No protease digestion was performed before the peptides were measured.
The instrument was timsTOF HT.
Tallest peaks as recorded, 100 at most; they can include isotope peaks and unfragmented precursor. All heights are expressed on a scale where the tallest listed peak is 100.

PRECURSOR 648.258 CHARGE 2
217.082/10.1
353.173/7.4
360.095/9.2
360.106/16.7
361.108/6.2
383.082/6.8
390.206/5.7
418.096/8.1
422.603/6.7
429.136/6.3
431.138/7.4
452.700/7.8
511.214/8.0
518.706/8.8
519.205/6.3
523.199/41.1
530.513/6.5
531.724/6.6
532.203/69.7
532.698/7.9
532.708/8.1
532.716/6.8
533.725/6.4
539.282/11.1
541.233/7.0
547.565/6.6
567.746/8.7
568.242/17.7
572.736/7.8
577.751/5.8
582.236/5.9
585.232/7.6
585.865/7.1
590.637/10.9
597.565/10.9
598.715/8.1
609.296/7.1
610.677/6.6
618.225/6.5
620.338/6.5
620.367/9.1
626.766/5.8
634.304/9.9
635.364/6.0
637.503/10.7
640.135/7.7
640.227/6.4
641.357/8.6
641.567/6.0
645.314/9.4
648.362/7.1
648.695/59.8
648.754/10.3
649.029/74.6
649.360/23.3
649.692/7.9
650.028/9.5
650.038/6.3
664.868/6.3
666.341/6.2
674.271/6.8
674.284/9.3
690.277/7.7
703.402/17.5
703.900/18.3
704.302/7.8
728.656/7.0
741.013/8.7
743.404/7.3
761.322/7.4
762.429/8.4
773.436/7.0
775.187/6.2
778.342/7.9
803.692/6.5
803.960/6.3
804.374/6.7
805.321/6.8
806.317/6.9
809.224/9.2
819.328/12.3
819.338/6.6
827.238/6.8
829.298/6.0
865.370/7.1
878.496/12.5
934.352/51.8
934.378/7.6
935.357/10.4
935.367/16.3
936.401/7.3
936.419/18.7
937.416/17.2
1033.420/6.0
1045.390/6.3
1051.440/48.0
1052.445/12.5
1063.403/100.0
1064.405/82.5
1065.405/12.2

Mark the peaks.
778.342 -> y6 | 865.370 -> y7 | 936.401 -> y8 | 1051.440 -> y9 | 360.106 -> b3 | 431.138 -> b4 | 674.271 -> b6 | 805.321 -> b7 | 934.352 -> b8 | 1063.403 -> b9 | 532.203 -> b9^2 | 761.322 -> y6-17 | 1033.420 -> y9-18 | 582.236 -> y10-17^2 | 1045.390 -> b9-18 | 523.199 -> b9-18^2 | 572.736 -> b10-18^2 | 217.082 -> a2 | 361.108 -> b3 M+1 | 532.708 -> b9^2 M+1 | 935.357 -> b8 M+1 | 1052.445 -> y9 M+1 | 1064.405 -> b9 M+1 | 1065.405 -> b9 M+2

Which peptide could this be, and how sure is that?
DEDASRMEEVD - 99%

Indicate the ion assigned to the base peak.
The ion b9 gives the peak at m/z 1063.403; it corresponds to the first 9 residues (DEDASRMEE), charge 1+.

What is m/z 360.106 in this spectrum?
The m/z 360.106 peak is b3, meaning the first 3 residues (DED), charge 1+.

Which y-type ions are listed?
y6, y7, y8 and y9.